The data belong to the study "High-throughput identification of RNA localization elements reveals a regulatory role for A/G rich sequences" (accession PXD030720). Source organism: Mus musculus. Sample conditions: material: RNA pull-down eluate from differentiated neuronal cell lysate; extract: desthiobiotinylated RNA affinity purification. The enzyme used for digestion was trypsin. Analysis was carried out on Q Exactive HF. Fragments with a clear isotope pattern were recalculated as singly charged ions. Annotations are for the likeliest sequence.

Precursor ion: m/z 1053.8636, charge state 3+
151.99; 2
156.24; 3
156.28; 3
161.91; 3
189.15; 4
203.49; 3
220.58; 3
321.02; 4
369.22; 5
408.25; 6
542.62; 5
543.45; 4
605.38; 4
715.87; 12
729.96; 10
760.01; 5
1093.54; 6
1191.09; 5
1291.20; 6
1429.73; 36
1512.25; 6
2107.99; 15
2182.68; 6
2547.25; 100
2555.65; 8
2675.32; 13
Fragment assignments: 369.22 = y3+ +PPR | 1093.54 = y9+ | 1429.73 = y13+ | 2547.25 = y24+ | 2675.32 = y26+ +GA
Sequence: VGGASLGAPAAFGQSPFSQPPAAPHQNTFPPR
P(correct): 60%